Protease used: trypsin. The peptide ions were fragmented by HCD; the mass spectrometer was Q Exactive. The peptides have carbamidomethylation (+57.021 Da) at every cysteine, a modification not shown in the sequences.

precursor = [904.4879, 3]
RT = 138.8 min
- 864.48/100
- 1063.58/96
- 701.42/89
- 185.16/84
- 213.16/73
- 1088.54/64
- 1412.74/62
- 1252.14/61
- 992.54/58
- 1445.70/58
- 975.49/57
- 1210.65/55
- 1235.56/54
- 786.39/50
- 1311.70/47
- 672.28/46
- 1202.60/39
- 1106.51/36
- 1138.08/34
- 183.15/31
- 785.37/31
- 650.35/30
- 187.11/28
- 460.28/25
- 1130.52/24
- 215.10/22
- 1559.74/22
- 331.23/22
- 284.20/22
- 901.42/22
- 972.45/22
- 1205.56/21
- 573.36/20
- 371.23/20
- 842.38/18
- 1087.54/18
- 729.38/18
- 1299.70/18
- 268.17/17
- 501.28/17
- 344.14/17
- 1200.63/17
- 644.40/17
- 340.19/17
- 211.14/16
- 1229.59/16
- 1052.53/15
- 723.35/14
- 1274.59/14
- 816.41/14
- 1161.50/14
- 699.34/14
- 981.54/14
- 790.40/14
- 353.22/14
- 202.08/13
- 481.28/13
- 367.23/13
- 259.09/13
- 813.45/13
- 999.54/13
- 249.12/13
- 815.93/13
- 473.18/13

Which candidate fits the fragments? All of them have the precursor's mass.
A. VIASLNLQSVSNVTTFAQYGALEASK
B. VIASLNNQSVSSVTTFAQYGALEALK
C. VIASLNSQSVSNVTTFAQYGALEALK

C
b and y ions with a match: 3 for A, 16 for B and 18 for C.

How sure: fairly high
Peak labels:
331.23 → y3
460.28 → y4
573.36 → y5
644.40 → y6
701.42 → y7
864.48 → y8
992.54 → y9
1063.58 → y10
1210.65 → y11
1311.70 → y12
1412.74 → y13
213.16 → b2
284.20 → b3
371.23 → b4
813.45 → b8
999.54 → b10
1200.63 → b12
1299.70 → b13
353.22 → b4-H2O
981.54 → b10-H2O
185.16 → a2
187.11 → int. SV
202.08 → int. NS
249.12 → int. TF